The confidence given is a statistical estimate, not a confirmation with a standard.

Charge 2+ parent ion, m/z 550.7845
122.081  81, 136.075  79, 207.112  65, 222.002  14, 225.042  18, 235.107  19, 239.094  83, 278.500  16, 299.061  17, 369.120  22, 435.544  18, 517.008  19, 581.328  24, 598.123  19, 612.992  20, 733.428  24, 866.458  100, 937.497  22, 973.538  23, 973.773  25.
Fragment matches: 581.328 = y5 | 866.458 = y8 | 937.497 = y9 | 235.107 = b2 | 733.428 = y7-H2O | 207.112 = a2 | 136.075 = Imm-Y
Leading candidate: YADAVSFLSK
Reliability: 90%
Theoretical neutral mass: 1099.5550 Da; Error: -0.5 ppm; Intensity explained: 47%; Backbone bonds with an ion: 3 of 9; Measured neutral mass: 1099.554 Da; Residues the ladder does not order: D3-V5, S6-K10

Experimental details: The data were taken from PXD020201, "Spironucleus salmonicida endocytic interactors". The sample analysed here came from Spironucleus salmonicida. Conditions of this sample: extract: native anti-HA co-immunoprecipitation eluate. Enzyme: trypsin. Acquisition instrument: Orbitrap Fusion Lumos.